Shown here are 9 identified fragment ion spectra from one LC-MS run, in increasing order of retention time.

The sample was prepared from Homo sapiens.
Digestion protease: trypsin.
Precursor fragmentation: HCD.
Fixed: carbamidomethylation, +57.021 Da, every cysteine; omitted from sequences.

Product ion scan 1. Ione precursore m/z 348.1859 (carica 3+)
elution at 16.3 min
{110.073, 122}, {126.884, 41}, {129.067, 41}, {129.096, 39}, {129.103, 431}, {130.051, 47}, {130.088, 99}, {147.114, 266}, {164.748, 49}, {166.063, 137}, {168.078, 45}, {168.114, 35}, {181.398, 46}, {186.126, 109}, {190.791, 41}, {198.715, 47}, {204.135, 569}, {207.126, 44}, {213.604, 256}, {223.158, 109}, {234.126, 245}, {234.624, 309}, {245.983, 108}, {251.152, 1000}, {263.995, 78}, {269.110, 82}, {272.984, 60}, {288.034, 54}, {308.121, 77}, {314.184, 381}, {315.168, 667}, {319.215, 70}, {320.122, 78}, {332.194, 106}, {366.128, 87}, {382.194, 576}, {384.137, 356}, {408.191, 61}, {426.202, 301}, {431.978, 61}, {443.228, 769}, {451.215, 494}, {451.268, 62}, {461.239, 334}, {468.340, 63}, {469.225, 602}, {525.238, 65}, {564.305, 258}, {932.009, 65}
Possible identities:
1) LHMSLQ(deam)QGK (confident, 98%)
PTMs: deamidation on Q6; Formula: C44H75N13O14S; Bond coverage: 7 of 8; Protein match: BAR/IMD domain-containing adapter protein 2 (BAIAP2, Q9UQB8)
Fragment annotation: 110.073 Imm-H; 129.103 y_1-H2O; 130.088 y_1-NH3; 147.114 y_1; 186.126 y_2-H2O; 204.135 y_2; 223.158 a_2; 251.152 b_2; 269.110 int. HM; 314.184 y_3-H2O; 315.168 y_3-NH3; 332.194 y_3; 382.194 b_3; 443.228 y_4-H2O; 451.215 b_4-H2O; 461.239 y_4; 469.225 b_4; 564.305 b_5-H2O

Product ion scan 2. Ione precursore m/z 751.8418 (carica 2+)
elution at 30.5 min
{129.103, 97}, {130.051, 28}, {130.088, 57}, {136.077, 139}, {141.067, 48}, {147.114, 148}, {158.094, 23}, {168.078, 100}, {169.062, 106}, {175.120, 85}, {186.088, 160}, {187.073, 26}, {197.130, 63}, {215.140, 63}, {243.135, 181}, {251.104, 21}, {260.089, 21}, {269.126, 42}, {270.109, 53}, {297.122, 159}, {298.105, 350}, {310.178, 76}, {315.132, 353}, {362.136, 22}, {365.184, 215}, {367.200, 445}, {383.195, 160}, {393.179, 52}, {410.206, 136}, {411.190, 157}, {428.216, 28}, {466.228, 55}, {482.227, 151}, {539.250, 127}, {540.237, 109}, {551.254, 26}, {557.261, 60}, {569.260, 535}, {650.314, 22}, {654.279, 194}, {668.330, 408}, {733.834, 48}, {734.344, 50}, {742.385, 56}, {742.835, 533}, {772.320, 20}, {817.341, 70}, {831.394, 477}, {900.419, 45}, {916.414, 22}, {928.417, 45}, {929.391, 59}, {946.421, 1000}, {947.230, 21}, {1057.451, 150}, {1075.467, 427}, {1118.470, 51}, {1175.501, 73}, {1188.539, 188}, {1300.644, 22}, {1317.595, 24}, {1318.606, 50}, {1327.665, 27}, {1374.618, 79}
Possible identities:
1) QGELEN(deam)YVSDGYK (confident, 99%)
PTMs: deamidation on N6; Formula: C65H95N15O26; Bond coverage: 12 of 12; Protein match: BAR/IMD domain-containing adapter protein 2 (BAIAP2, Q9UQB8)
Fragment annotation: 129.103 y_1-H2O; 130.088 y_1-NH3; 136.077 Imm-Y; 147.114 y_1; 158.094 a_2; 168.078 b_2-H2O; 169.062 b_2-NH3; 186.088 b_2; 187.073 int. GE; 215.140 int. EL-CO; 243.135 int. EL; 260.089 int. SDG; 297.122 b_3-H2O; 298.105 b_3-NH3; 310.178 y_2; 315.132 b_3; 367.200 y_3; 410.206 b_4-H2O; 411.190 b_4-NH3; 428.216 b_4; 482.227 y_4; 539.250 b_5-H2O; 540.237 b_5-NH3; 551.254 y_5-H2O; 557.261 b_5; 569.260 y_5; 650.314 y_6-H2O; 654.279 b_6-H2O; 668.330 y_6; 742.835 prec-H2O++; 817.341 b_7-H2O; 831.394 y_7; 916.414 b_8-H2O; 928.417 y_8-H2O; 929.391 y_8-NH3; 946.421 y_8; 1057.451 y_9-H2O; 1075.467 y_9; 1118.470 b_10-H2O; 1175.501 b_11-H2O; 1188.539 y_10; 1317.595 y_11; 1374.618 y_12

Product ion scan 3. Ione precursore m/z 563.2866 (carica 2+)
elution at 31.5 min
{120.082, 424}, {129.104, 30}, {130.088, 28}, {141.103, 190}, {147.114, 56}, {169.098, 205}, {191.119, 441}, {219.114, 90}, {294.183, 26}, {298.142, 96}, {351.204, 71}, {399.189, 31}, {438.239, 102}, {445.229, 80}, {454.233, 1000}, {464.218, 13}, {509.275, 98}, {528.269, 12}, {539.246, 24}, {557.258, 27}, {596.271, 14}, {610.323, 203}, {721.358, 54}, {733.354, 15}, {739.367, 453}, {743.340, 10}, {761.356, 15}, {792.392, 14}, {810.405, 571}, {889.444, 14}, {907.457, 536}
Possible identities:
1) AFPAQ(deam)TASGFK (confident, 99%)
PTMs: deamidation on Q5; Formula: C52H76N12O16; Bond coverage: 9 of 10; Protein match: BAR/IMD domain-containing adapter protein 2 (BAIAP2, Q9UQB8)
Fragment annotation: 120.082 Imm-F; 129.104 y_1-H2O; 130.088 y_1-NH3; 141.103 int. PA-CO; 147.114 y_1; 169.098 int. PA; 191.119 a_2; 219.114 b_2; 294.183 y_2; 298.142 int. PAQ(deam); 351.204 y_3; 399.189 int. PAQ(deam)T; 438.239 y_4; 445.229 y_9-H2O++; 454.233 y_9++; 509.275 y_5; 557.258 int. PAQ(deam)TAS; 610.323 y_6; 721.358 y_7-H2O; 739.367 y_7; 792.392 y_8-H2O; 810.405 y_8; 889.444 y_9-H2O; 907.457 y_9

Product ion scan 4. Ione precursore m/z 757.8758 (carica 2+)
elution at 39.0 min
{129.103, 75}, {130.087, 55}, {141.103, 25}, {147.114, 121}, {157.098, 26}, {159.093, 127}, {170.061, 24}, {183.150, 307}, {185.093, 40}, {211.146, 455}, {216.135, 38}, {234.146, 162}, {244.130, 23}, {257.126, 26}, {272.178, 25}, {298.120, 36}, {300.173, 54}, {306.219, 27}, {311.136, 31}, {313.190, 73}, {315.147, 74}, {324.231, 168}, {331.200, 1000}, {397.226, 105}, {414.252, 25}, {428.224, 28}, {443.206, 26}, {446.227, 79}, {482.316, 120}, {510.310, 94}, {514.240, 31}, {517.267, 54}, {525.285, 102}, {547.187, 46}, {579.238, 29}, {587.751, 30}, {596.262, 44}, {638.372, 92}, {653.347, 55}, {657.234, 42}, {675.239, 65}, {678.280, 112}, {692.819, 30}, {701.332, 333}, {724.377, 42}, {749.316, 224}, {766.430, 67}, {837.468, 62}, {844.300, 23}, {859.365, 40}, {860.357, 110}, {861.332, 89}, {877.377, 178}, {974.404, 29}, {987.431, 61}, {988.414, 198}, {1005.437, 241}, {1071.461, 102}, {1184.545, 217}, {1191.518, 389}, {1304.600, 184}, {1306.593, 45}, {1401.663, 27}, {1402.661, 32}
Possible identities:
1) LPLWQQ(deam)ACADPSK (confident, 99%)
PTMs: deamidation on Q6; Formula: C67H103N17O21S; Bond coverage: 10 of 12; Protein match: BAR/IMD domain-containing adapter protein 2 (BAIAP2, Q9UQB8)
Fragment annotation: 129.103 y_1-H2O; 130.087 y_1-NH3; 147.114 y_1; 157.098 int. PS-CO; 159.093 Imm-W; 183.150 a_2; 185.093 int. PS; 211.146 b_2; 216.135 y_2-H2O; 234.146 y_2; 272.178 int. LW-CO; 300.173 int. LW; 306.219 b_3-H2O; 313.190 y_3-H2O; 315.147 int. WQ; 324.231 b_3; 331.200 y_3; 397.226 int. PLW; 446.227 y_4; 482.316 a_4; 510.310 b_4; 517.267 y_5; 525.285 int. PLWQ; 587.751 y_10-NH3++; 596.262 y_10++; 638.372 b_5; 692.819 y_12-NH3++; 701.332 y_12++; 859.365 y_8-H2O; 860.357 y_8-NH3; 877.377 y_8; 987.431 y_9-H2O; 988.414 y_9-NH3; 1005.437 y_9; 1184.545 b_10; 1191.518 y_10; 1304.600 y_11; 1401.663 y_12; 1402.661 y_12 isotope

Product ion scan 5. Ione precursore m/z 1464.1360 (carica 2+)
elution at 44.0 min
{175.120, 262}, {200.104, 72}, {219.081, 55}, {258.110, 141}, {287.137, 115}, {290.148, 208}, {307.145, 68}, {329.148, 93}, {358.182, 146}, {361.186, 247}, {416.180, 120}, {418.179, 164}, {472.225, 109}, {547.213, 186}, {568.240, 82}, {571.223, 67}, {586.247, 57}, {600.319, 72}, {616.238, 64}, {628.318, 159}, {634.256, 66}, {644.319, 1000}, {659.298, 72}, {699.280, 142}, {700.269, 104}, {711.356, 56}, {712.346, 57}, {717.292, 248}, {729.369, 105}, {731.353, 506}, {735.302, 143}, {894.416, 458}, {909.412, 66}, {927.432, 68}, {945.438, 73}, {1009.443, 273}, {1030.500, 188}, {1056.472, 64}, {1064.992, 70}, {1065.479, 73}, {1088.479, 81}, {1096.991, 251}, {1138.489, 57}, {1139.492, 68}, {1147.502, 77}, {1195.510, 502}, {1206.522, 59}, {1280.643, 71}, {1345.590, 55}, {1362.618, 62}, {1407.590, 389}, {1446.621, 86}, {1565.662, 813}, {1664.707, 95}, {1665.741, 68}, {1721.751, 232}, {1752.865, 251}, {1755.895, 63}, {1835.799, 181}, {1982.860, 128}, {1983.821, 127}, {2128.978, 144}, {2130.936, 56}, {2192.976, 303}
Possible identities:
1) MSAQESTPIM(ox)NGVTGPDGEDYSPWADR (confident, 99%)
PTMs: oxidation on M10; Formula: C122H183N33O47S2; Bond coverage: 18 of 26; Protein match: BAR/IMD domain-containing adapter protein 2 (BAIAP2, Q9UQB8)
Fragment annotation: 175.120 y_1; 200.104 int. AQ; 219.081 b_2; 258.110 int. QE; 287.137 int. SAQ; 290.148 y_2; 329.148 int. AQE; 358.182 int. PIM(ox); 361.186 y_3; 416.180 int. SAQE; 418.179 b_4; 472.225 int. PIM(ox)N; 616.238 b_6-H2O; 628.318 int. PIM(ox)NGV; 634.256 b_6; 644.319 y_5; 717.292 b_7-H2O; 731.353 y_6; 735.302 b_7; 894.416 y_7; 927.432 b_9-H2O; 945.438 b_9; 1009.443 y_8; 1064.992 y_20-CH4SO++; 1088.479 y_20-NH3++; 1096.991 y_20++; 1138.489 y_9; 1139.492 y_9 isotope; 1195.510 y_10; 1206.522 b_11; 1345.590 b_13-NH3; 1362.618 b_13; 1407.590 y_12; 1446.621 b_14-NH3; 1565.662 y_14; 1721.751 y_16; 1835.799 y_17; 2128.978 y_20-CH4SO; 2192.976 y_20

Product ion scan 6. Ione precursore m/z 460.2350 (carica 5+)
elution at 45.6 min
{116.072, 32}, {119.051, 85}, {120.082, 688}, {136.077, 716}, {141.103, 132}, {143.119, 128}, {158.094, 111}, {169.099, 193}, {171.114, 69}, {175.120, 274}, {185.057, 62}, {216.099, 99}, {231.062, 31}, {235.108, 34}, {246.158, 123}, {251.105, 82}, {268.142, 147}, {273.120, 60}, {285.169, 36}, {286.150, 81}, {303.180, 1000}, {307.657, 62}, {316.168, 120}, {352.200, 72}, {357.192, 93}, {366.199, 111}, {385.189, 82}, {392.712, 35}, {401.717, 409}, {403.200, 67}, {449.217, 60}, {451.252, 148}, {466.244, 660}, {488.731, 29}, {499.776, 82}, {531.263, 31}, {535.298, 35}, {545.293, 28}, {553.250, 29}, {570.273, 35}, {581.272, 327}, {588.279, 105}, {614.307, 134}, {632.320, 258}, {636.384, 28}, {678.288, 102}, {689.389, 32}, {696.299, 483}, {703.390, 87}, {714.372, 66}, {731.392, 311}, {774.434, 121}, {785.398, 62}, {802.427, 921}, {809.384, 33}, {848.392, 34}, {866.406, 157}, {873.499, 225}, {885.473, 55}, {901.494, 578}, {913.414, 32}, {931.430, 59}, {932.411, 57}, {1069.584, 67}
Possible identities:
1) QRPYSVAVPAFSQGLDDYGAR (confident, 99%)
PTMs: none; Formula: C102H153N29O32; Bond coverage: 15 of 20; Protein match: BAR/IMD domain-containing adapter protein 2 (BAIAP2, Q9UQB8)
Fragment annotation: 120.082 Imm-F; 136.077 Imm-Y; 141.103 int. PA-CO; 143.119 int. VA-CO; 158.094 y_1-NH3; 169.099 int. PA; 171.114 int. VA; 175.120 y_1; 216.099 int. SQ; 231.062 int. DD; 235.108 int. FS; 246.158 y_2; 251.105 int. YS; 268.142 b_2-NH3; 273.120 int. SQG; 285.169 b_2; 286.150 y_3-NH3; 303.180 y_3; 307.657 b_5-H2O++; 316.168 int. PAF; 357.192 b_6-H2O++; 366.199 b_6++; 392.712 b_7-H2O++; 401.717 b_7++; 403.200 int. PAFS; 449.217 y_4-NH3; 451.252 b_8++; 466.244 y_4; 488.731 y_9-H2O++; 499.776 b_9++; 531.263 int. PAFSQ; 535.298 b_10++; 581.272 y_5; 588.279 int. PAFSQG; 614.307 b_5-H2O; 632.320 b_5; 678.288 y_6-H2O; 696.299 y_6; 703.390 a_6; 731.392 b_6; 774.434 a_7; 785.398 b_7-NH3; 802.427 b_7; 809.384 y_7; 848.392 y_8-H2O; 866.406 y_8; 873.499 a_8; 901.494 b_8; 1069.584 b_10

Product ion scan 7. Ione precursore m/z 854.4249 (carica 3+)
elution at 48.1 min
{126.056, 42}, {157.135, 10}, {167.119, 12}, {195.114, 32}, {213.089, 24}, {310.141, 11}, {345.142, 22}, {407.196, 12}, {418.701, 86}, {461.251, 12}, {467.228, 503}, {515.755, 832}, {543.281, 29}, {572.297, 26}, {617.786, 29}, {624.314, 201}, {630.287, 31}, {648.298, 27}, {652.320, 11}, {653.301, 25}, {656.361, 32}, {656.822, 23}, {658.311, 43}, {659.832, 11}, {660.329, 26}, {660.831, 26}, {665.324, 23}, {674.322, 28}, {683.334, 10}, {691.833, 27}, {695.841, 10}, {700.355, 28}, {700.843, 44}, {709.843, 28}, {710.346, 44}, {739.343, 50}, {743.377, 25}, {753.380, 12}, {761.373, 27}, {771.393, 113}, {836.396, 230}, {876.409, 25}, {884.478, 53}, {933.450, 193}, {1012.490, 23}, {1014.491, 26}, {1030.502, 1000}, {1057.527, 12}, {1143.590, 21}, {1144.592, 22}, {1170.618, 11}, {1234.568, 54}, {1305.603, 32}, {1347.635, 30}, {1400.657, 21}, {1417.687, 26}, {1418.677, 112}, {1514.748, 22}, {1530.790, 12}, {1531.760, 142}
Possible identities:
1) SSSTGN(deam)LLDKDDLAIPPPDYGAASR (fairly confident, 90%)
PTMs: deamidation on N6; Formula: C109H173N29O42; Bond coverage: 11 of 24; Protein match: BAR/IMD domain-containing adapter protein 2 (BAIAP2, Q9UQB8)
Fragment annotation: 167.119 int. PP-CO; 195.114 int. PP; 213.089 int. PD; 310.141 int. PPD; 345.142 b_4-H2O; 407.196 int. PPPD; 418.701 y_8++; 461.251 y_5; 467.228 y_9++; 515.755 y_10++; 572.297 y_11++; 617.786 b_12++; 624.314 y_6; 674.322 b_13++; 709.843 b_14++; 710.346 b_14++ isotope; 739.343 y_7; 761.373 b_8; 836.396 y_8; 876.409 b_9; 933.450 y_9; 1012.490 y_10-H2O; 1030.502 y_10; 1143.590 y_11; 1144.592 y_11 isotope; 1347.635 b_13; 1400.657 b_14-H2O; 1418.677 b_14; 1531.760 b_15

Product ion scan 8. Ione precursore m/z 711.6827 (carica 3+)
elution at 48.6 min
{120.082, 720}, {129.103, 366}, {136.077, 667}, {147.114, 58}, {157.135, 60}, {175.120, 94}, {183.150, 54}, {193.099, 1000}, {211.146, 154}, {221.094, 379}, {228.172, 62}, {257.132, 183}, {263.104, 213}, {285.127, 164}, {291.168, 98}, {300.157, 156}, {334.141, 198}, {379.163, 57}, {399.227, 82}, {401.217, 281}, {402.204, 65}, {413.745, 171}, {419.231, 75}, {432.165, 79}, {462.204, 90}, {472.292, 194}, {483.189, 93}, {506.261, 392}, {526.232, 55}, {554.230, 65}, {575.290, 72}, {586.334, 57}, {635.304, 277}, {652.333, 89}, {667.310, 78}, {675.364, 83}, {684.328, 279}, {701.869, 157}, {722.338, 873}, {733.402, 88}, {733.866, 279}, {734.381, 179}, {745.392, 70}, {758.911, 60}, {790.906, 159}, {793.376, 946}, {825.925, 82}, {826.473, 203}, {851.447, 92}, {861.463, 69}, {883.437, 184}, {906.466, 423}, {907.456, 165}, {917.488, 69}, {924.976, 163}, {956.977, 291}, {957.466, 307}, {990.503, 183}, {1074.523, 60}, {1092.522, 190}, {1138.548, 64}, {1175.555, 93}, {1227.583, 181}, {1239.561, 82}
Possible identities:
1) GYFDALVKM(ox)GELASESQGSK (confident, 99%)
PTMs: oxidation on M9; Formula: C92H145N23O33S; Bond coverage: 16 of 19; Protein match: BAR/IMD domain-containing adapter protein 2 (BAIAP2, Q9UQB8)
Fragment annotation: 120.082 Imm-F; 129.103 y_1-H2O; 136.077 Imm-Y; 147.114 y_1; 193.099 a_2; 221.094 b_2; 228.172 int. VK; 263.104 int. FD; 291.168 y_3; 300.157 int. DAL; 334.141 int. FDA; 399.227 int. DALV; 401.217 y_4-H2O; 402.204 y_4-NH3; 419.231 y_4; 462.204 int. KM(ox)GE; 483.189 b_4; 506.261 y_5; 526.232 a_5; 554.230 b_5; 635.304 y_6; 652.333 y_13-CH4SO++; 667.310 b_6; 684.328 y_13++; 701.869 y_14-CH4SO++; 722.338 y_7; 733.866 y_14++; 793.376 y_8; 825.925 y_16++; 851.447 y_17-CH4SO++; 883.437 y_17++; 906.466 y_9; 924.976 y_18-CH4SO++; 956.977 y_18++; 1074.523 y_11-H2O; 1092.522 y_11; 1175.555 y_12-CH4SO; 1227.583 b_11; 1239.561 y_12

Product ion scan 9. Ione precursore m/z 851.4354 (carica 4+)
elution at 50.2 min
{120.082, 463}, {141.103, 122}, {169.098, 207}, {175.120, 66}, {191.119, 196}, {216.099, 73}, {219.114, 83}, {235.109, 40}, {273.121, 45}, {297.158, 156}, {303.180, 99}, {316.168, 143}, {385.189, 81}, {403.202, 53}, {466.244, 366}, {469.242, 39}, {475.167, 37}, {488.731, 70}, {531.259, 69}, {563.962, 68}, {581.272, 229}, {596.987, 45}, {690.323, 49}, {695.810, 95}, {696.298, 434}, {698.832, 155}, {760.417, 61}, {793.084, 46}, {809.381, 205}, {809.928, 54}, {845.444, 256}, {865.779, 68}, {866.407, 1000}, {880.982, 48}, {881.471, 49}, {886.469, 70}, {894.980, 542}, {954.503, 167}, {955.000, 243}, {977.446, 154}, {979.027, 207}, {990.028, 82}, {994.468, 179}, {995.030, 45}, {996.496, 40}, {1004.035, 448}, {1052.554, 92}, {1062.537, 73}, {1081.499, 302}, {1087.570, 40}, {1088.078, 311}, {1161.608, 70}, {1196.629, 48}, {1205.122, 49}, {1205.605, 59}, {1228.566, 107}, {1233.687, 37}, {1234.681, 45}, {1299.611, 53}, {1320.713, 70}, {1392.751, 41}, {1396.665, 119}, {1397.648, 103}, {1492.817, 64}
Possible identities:
1) AFPAQTASGFKQRPYSVAVPAFSQGLDDYGAR (fairly confident, 90%)
PTMs: none; Formula: C154H228N42O46; Bond coverage: 15 of 31; Protein match: BAR/IMD domain-containing adapter protein 2 (BAIAP2, Q9UQB8)
Fragment annotation: 120.082 Imm-F; 141.103 int. PA-CO; 169.098 int. PA; 175.120 y_1; 191.119 a_2; 216.099 int. SQ; 219.114 b_2; 235.109 int. FS; 273.121 int. SQG; 297.158 int. PAQ; 303.180 y_3; 316.168 b_3; 403.202 int. PAFS; 466.244 y_4; 469.242 int. PAQTA; 488.731 y_9-H2O++; 531.259 int. PAFSQ; 581.272 y_5; 690.323 y_13-NH3++; 696.298 y_6; 698.832 y_13++; 809.381 y_7; 866.407 y_8; 954.503 b_18++; 955.000 b_18++ isotope; 977.446 y_9-NH3; 994.468 y_9; 995.030 b_19-H2O++; 1004.035 b_19++; 1052.554 b_20++; 1081.499 y_10; 1088.078 b_21++; 1161.608 b_22++; 1196.629 b_23-NH3++; 1205.122 b_23++; 1228.566 y_11; 1299.611 y_12; 1396.665 y_13